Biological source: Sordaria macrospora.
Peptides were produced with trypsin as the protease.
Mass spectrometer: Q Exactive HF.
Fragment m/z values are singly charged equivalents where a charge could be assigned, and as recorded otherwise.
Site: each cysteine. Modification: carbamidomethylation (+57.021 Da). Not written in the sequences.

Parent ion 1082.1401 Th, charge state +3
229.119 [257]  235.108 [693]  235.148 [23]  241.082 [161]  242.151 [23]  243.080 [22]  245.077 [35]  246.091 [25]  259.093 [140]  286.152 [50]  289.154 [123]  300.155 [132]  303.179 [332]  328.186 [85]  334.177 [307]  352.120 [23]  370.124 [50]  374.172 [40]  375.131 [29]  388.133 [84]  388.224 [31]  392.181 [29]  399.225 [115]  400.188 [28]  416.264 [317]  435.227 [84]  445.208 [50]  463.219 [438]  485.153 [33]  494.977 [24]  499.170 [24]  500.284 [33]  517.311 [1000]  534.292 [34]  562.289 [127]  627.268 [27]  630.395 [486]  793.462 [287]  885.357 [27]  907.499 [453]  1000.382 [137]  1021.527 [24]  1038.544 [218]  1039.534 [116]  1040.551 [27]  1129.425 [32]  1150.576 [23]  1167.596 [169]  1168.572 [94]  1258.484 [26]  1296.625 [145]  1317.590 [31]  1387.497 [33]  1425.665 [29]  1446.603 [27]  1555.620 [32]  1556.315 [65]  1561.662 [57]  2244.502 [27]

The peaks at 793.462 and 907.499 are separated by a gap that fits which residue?
The step is 114.037; asparagine (N) has residue mass 114.043 and matches it.

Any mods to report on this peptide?
No reportable modification.

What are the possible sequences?
YAVEVPEREDEEDEEEEEMNYITLQR (99%)

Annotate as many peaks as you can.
[(517.31, "y4"), (235.11, "b2"), (630.40, "y5"), (907.50, "y7"), (463.22, "b4"), (303.18, "y2"), (416.26, "y3"), (334.18, "b3"), (793.46, "y6"), (229.12, "VE internal"), (1038.54, "y8"), (1167.60, "y9"), (241.08, "EE-18 internal"), (1296.63, "y10"), (259.09, "EE internal"), (300.16, "AVE internal"), (562.29, "b5"), (399.23, "AVEV internal"), (328.19, "VEV internal"), (435.23, "a4"), (1561.66, "b13"), (286.15, "y2-17"), (445.21, "b4-18"), (245.08, "ED internal"), (534.29, "a5"), (500.28, "y4-17"), (388.22, "y6-18^2"), (1317.59, "b11"), (1425.67, "y11"), (375.13, "EMN internal"), (246.09, "MN internal"), (1021.53, "y8-17"), (242.15, "LQ internal")]